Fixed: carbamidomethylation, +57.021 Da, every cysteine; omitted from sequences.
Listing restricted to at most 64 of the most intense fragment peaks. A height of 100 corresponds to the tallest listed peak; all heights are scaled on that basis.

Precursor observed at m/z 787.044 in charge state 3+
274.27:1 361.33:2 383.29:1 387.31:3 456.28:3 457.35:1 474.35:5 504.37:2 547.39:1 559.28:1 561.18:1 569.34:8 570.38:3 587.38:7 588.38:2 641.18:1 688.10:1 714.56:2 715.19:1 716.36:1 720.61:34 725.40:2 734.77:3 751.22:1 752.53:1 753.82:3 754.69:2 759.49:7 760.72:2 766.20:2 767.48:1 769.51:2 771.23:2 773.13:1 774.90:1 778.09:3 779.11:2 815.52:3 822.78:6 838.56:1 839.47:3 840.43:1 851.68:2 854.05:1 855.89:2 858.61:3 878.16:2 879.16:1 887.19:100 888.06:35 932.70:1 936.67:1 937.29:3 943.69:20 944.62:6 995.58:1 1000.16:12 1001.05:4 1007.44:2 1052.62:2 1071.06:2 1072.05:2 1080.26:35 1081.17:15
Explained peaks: 839.47 y8; 887.19 y18^2; 1000.16 y20^2 +LI; 1080.26 y21^2 +C; 720.61 y21^3; 361.33 b3 +TVC; 474.35 b4 +L; 587.38 b5 +I; 725.40 b14^2; 878.16 y18-H2O^2; 569.34 b11^2 or b5-H2O; 943.69 y19^2 or b9; 588.38 b5 13C; 840.43 y8 13C
Sequence: TVCLIPTSAHGTNPASAQM[+15.9949]AGMK
Confidence: 0.55
Competing matches: TVCLIPTSAHGTNPASAQMAGM[+15.9949]K (0.40)

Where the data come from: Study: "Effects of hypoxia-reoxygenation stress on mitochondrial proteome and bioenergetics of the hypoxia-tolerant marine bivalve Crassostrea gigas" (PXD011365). The sample was taken from Magallana gigas. Conditions of this sample: material: gill mitochondria; extract: phosphoprotein-enriched mitochondrial proteins. Proteins were cut into peptides with trypsin. The technique used to fragment the peptides was CID. MS2 resolution: low (0.5 m/z tolerance).